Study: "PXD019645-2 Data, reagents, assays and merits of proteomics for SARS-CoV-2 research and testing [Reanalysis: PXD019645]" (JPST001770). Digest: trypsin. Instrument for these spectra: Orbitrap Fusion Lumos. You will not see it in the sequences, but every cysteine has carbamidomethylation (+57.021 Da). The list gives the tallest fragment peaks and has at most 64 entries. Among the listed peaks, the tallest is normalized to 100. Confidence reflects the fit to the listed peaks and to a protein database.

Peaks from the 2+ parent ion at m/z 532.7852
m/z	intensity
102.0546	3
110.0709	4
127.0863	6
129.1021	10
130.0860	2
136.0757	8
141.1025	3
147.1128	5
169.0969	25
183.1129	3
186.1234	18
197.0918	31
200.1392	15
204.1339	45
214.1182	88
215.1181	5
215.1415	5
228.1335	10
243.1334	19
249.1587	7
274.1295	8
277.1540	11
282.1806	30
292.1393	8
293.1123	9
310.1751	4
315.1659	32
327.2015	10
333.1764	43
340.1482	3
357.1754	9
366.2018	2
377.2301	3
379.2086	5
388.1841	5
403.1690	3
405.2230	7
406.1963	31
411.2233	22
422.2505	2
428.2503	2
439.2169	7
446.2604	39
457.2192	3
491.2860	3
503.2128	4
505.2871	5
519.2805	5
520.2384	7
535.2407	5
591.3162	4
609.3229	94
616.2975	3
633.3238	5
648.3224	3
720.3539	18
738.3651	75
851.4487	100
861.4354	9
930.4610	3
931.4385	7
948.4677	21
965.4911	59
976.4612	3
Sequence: VNLEYLEGK
Probability correct: 99%
Backbone bonds with an ion: 8 of 8
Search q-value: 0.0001
Annotated peaks: 147.1128 = y1; 204.1339 = y2; 333.1764 = y3; 446.2604 = y4; 609.3229 = y5; 738.3651 = y6; 851.4487 = y7; 965.4911 = y8; 214.1182 = b2; 327.2015 = b3; 861.4354 = b7; 129.1021 = y1-H2O; 130.0860 = y1-NH3; 315.1659 = y3-H2O; 428.2503 = y4-H2O; 215.1181 = y4-NH3(2+); 591.3162 = y5-H2O; 720.3539 = y6-H2O; 948.4677 = y8-NH3; 197.0918 = b2-NH3; 310.1751 = b3-NH3; 439.2169 = b4-NH3; 186.1234 = a2; 200.1392 = internal-NL-CO; 228.1335 = internal-NL; 243.1334 = internal-LE; 249.1587 = internal-YL-CO; 277.1540 = internal-YL; 293.1123 = internal-EY; 357.1754 = internal-NLE; 388.1841 = internal-LEY-H2O; 406.1963 = internal-LEY; 519.2805 = internal-LEYL; 520.2384 = internal-NLEY; 535.2407 = internal-EYLE; 102.0546 = immonium E; 136.0757 = immonium Y